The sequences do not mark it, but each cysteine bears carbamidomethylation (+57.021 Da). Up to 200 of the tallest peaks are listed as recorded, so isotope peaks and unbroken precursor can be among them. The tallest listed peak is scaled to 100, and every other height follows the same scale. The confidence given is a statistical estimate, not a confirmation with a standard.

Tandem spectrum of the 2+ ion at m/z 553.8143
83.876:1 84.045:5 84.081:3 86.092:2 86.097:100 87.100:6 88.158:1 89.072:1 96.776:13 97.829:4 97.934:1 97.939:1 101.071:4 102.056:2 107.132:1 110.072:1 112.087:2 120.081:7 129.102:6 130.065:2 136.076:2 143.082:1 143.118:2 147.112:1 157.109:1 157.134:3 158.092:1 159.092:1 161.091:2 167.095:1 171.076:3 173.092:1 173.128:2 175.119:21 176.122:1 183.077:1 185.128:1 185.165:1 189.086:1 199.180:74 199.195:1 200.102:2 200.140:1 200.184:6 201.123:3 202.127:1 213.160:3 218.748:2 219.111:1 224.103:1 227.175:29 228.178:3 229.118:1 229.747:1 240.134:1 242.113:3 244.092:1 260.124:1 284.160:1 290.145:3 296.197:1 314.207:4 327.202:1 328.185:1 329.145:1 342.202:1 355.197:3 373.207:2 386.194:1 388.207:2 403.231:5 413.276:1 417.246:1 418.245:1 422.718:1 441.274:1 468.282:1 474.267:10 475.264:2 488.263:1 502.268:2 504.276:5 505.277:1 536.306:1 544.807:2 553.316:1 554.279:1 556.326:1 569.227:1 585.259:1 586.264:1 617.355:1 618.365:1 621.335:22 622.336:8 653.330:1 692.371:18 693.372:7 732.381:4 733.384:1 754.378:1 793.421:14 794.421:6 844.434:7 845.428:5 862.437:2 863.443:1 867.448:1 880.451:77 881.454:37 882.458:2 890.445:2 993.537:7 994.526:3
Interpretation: LISTAFALDR
Match confidence: near certain
Not ruled out: none close
Modified residues: none | Molecular formula: C50H83N13O15 | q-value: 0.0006 | Precursor neutral mass: 1105.614 Da
Peak identities: 86.10 (imm(L/I)), 87.10 (imm(L/I) 13C), 112.09 (imm(R-NH3)), 120.08 (imm(F)), 157.11 (y1-H2O+), 157.13 (int(AL-CO)), 158.09 (y1-NH3+), 161.09 (int(ST-CO)), 171.08 (int(ST-H2O)), 173.09 (int(TA)), 173.13 (int(IS-CO)), 175.12 (y1+), 176.12 (y1+ 13C), 185.13 (int(AL)), 189.09 (int(ST)), 199.18 (a2+), 201.12 (int(IS)), 202.13 (int(IS) 13C), 219.11 (int(AF)), 227.18 (b2+), 228.18 (b2+ 13C), 229.12 (int(LD)), 242.11 (int(STA-H2O)), 260.12 (int(STA)), 290.15 (y2+), 296.20 (b3-H2O+), 314.21 (b3+), 373.21 (int(ISTA)), 388.21 (y7-H2O++), 403.23 (y3+), 468.28 (b5-H2O+), 474.27 (y4+), 488.26 (y9-H2O++), 544.81 (parent-H2O++), 621.34 (y5+), 622.34 (y5+ 13C), 692.37 (y6+), 693.37 (y6+ 13C), 793.42 (y7+), 794.42 (y7+ 13C), 862.44 (y8-H2O+), 863.44 (y8-H2O+ 13C), 880.45 (y8+), 881.45 (y8+ 13C), 882.46 (y8+ 13C2), 993.54 (y9+)

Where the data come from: Protein cleavage by trypsin. Peptides were fragmented with HCD and the spectra were recorded on Q Exactive.